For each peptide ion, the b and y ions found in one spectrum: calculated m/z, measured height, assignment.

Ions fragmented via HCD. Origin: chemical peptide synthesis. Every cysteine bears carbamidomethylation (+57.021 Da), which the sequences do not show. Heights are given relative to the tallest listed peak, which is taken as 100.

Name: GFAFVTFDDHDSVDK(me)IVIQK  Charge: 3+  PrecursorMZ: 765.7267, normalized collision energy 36
    147.11, 10 "y1"
    205.10, 100 "b2"
    275.17, 22 "y2"
    276.13, 91 "b3"
    388.26, 22 "y3"
    423.20, 5 "b4"
    487.32, 13 "y4"
    600.41, 4 "y5"
    648.37, 21 "y11++"
    705.88, 10 "y12++"
    742.52, 13 "y6"
    763.40, 15 "y13++"
    836.93, 12 "y14++"
    887.45, 35 "y15++"
    936.99, 18 "y16++"
    1010.52, 10 "y17++"
    1043.65, 13 "y9"
    1046.04, 4 "y18++"
    1158.67, 12 "y10"

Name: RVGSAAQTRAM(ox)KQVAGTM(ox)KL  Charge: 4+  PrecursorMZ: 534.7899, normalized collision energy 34
    132.10, 10 "y1"
    260.20, 20 "y2"
    271.66, 4 "b6++"
    318.67, 2 "y6++"
    368.21, 1 "y7++"
    400.23, 8 "b4"
    407.23, 8 "y3"
    425.23, 5 "b12+++"
    432.24, 3 "y8++"
    455.92, 1 "y12+++"
    464.26, 17 "b9++"
    467.92, 38 "b13+++"
    471.27, 34 "b5"
    496.28, 3 "y9++"
    499.78, 8 "b10++"
    500.94, 23 "b14+++"
    508.28, 9 "y4"
    524.62, 6 "b15+++"
    532.28, 2 "y14+++"
    542.30, 20 "b6"
    565.30, 33 "y5"
    573.30, 33 "b11++"
    577.31, 3 "b17+++"
    636.34, 46 "y6"
    637.34, 100 "b12++"
    669.02, 4 "b19+++"
    670.36, 8 "b7"
    701.37, 19 "b13++"
    735.41, 18 "y7"
    750.91, 3 "b14++"
    786.43, 2 "b15++"
    814.94, 2 "b16++"
    865.46, 2 "b17++"

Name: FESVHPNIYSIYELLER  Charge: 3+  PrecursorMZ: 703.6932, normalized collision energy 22
    175.12, 6 "y1"
    277.12, 16 "b2"
    304.16, 22 "y2"
    330.19, 1 "y5++"
    406.19, 5 "b7++"
    411.72, 29 "y6++"
    417.25, 29 "y3"
    462.73, 10 "b8++"
    468.26, 10 "y7++"
    511.78, 5 "y8++"
    530.33, 33 "y4"
    544.26, 15 "b9++"
    587.78, 23 "b10++"
    593.31, 6 "y9++"
    600.28, 6 "b5"
    644.32, 13 "b11++"
    659.37, 59 "y5"
    725.85, 10 "b12++"
    755.40, 6 "y12++"
    790.38, 23 "b13++"
    822.44, 100 "y6"
    823.93, 3 "y13++"
    846.92, 10 "b14++"
    903.46, 4 "b15++"
    916.98, 35 "y15++"
    924.46, 22 "b8"
    935.52, 15 "y7"
    967.98, 3 "b16++"
    981.50, 6 "y16++"
    1022.55, 34 "y8"
    1087.52, 13 "b9"
    1174.55, 22 "b10"
    1185.61, 5 "y9"
    1287.64, 19 "b11"

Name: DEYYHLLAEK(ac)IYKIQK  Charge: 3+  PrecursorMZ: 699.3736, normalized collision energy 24
    147.11, 17 "y1"
    245.08, 40 "b2"
    275.17, 6 "y2"
    340.21, 3 "y5++"
    388.26, 6 "y3"
    396.75, 6 "y6++"
    408.14, 29 "b3"
    481.81, 18 "y7++"
    503.24, 3 "b8++"
    516.35, 6 "y4"
    546.33, 11 "y8++"
    571.20, 6 "b4"
    581.85, 19 "y9++"
    638.39, 21 "y10++"
    652.81, 23 "b10++"
    679.41, 47 "y5"
    694.93, 36 "y11++"
    708.26, 12 "b5"
    709.35, 3 "b11++"
    763.46, 100 "y12++"
    792.50, 24 "y6"
    821.35, 14 "b6"
    844.99, 79 "y13++"
    911.47, 26 "b14++"
    926.52, 91 "y14++"
    934.43, 17 "b7"
    962.60, 7 "y7"
    975.50, 31 "b15++"
    1005.47, 16 "b8"
    1134.51, 14 "b9"
    1162.68, 5 "y9"
    1275.77, 3 "y10"
    1304.62, 16 "b10"
    1417.70, 3 "b11"
    1580.76, 3 "b12"

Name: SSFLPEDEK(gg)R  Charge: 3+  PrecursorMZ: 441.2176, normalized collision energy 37
    175.07, 23 "b2"
    175.12, 50 "y1"
    322.14, 11 "b3"
    417.26, 42 "y2"
    444.21, 66 "y6++"
    546.30, 50 "y3"
    661.32, 100 "b6"
    790.37, 100 "y5"
    887.42, 93 "y6"

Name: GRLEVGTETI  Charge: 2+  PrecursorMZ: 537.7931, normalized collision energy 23
    132.10, 19 "y1"
    233.15, 72 "y2"
    362.19, 4 "y3"
    421.72, 7 "b8++"
    456.26, 7 "b4"
    463.24, 26 "y4"
    472.25, 30 "b9++"
    555.32, 19 "b5"
    612.35, 7 "b6"
    619.33, 6 "y6"
    713.39, 19 "b7"
    842.44, 100 "b8"
    943.48, 30 "b9"

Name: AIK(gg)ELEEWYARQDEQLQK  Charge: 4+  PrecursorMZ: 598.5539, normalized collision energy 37
    147.11, 59 "y1"
    185.13, 34 "b2"
    275.17, 32 "y2"
    388.26, 28 "y3"
    427.27, 23 "b3"
    516.31, 12 "y4"
    522.78, 10 "y8++"
    556.31, 19 "b4"
    558.29, 47 "y9++"
    639.83, 100 "y10++"
    645.36, 21 "y5"
    669.39, 19 "b5"
    732.87, 58 "y11++"
    760.38, 7 "y6"
    797.39, 38 "y12++"
    861.91, 11 "y13++"
    918.45, 22 "y14++"
    927.48, 9 "b7"
    982.97, 13 "y15++"
    1115.58, 10 "y9"
    1278.64, 8 "y10"

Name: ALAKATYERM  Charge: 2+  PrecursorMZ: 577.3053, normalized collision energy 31
    150.06, 3 "y1"
    185.13, 39 "b2"
    256.17, 11 "b3"
    306.16, 16 "y2"
    384.26, 7 "b4"
    435.20, 19 "y3"
    449.73, 44 "y7++"
    455.30, 13 "b5"
    485.24, 57 "y8++"
    502.78, 7 "b9++"
    541.79, 17 "y9++"
    556.35, 3 "b6"
    598.27, 13 "y4"
    699.31, 46 "y5"
    770.35, 100 "y6"
    848.45, 1 "b8"
    898.45, 24 "y7"
    969.48, 31 "y8"